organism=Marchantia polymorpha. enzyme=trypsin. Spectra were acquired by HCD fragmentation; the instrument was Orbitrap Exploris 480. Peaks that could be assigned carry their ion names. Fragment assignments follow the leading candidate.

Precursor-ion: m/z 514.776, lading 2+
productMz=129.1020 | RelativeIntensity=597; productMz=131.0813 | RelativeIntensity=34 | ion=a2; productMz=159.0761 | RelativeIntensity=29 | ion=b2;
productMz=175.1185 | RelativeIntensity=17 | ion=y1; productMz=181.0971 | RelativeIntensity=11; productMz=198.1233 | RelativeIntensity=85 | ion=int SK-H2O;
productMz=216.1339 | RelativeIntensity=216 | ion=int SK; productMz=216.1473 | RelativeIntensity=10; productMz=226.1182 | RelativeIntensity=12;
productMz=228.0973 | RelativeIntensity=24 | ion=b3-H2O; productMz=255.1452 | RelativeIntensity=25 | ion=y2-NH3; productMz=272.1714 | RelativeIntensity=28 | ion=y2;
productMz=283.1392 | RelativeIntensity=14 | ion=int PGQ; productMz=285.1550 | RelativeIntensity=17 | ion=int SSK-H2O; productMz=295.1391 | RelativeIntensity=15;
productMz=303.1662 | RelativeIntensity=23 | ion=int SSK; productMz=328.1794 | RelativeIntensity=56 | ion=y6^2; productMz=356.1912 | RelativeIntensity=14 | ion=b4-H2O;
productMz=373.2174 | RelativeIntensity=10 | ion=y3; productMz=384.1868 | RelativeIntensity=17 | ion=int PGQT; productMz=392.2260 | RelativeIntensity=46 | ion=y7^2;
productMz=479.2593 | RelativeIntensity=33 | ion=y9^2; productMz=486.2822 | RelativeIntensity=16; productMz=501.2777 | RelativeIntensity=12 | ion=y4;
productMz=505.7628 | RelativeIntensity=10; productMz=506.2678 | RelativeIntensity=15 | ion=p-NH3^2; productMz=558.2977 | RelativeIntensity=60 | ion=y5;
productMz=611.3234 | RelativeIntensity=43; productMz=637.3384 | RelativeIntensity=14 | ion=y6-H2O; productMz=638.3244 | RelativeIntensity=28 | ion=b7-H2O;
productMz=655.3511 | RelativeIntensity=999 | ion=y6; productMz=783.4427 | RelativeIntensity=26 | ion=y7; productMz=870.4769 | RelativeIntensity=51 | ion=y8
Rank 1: ASSKPGQTPR
Reliability: 99%
Modifications: none; Molecular formula: C42H73N15O15; Bonds covered: 9 of 9; Precursor neutral mass: 1027.537 Da